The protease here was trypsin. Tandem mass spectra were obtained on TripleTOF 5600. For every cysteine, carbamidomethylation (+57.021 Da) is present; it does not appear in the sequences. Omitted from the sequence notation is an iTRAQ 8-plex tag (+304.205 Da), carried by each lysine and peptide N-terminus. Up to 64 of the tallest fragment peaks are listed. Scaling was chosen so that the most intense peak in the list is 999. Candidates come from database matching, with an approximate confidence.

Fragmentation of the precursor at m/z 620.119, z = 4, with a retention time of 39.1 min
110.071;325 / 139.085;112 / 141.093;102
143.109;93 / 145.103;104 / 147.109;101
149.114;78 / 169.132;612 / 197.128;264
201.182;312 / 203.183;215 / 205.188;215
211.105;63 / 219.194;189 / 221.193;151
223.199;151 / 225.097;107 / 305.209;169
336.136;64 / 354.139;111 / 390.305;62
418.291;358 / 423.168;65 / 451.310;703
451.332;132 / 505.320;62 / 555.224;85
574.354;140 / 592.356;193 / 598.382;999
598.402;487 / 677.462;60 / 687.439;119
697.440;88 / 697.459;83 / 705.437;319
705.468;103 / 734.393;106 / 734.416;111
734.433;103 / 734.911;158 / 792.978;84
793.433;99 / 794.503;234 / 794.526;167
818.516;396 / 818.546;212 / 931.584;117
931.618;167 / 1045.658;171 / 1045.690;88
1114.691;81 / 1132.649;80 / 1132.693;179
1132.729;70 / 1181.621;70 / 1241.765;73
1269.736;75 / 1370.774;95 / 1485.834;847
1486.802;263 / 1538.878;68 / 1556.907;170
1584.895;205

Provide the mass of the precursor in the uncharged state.
2476.447 Da, found by subtracting 1.00728 from the m/z and multiplying the difference by 4.

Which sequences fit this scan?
{"LSSLLLNSHTDVVPVFK": "99%"}

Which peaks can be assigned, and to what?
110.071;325 Imm-H / 139.085;112 none / 141.093;102 none
143.109;93 none / 145.103;104 none / 147.109;101 none
149.114;78 none / 169.132;612 internal VP-CO / 197.128;264 internal VP
201.182;312 none / 203.183;215 none / 205.188;215 none
211.105;63 none / 219.194;189 none / 221.193;151 none
223.199;151 none / 225.097;107 internal SH / 305.209;169 tag ion
336.136;64 none / 354.139;111 internal HTD / 390.305;62 a1
418.291;358 b1 / 423.168;65 none / 451.310;703 y1
451.332;132 none / 505.320;62 b2 / 555.224;85 none
574.354;140 b3-H2O / 592.356;193 b3 / 598.382;999 y2
598.402;487 none / 677.462;60 none / 687.439;119 b4-H2O
697.440;88 none / 697.459;83 y3 / 705.437;319 b4
705.468;103 none / 734.393;106 none / 734.416;111 b11-H2O²⁺
734.433;103 none / 734.911;158 b11-NH3²⁺ / 792.978;84 none
793.433;99 none / 794.503;234 y4 / 794.526;167 none
818.516;396 b5 / 818.546;212 none / 931.584;117 none
931.618;167 b6 / 1045.658;171 b7 / 1045.690;88 none
1114.691;81 b8-H2O / 1132.649;80 none / 1132.693;179 b8
1132.729;70 none / 1181.621;70 none / 1241.765;73 none
1269.736;75 b9 / 1370.774;95 b10 / 1485.834;847 b11
1486.802;263 none / 1538.878;68 none / 1556.907;170 none
1584.895;205 b12

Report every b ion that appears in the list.
b1, b2, b3, b4, b5, b6, b7, b8, b9, b10, b11 and b12.

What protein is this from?
N-acyl-aliphatic-L-amino acid amidohydrolase (GFUS, A0ABI8A0W7), residues 122 to 138.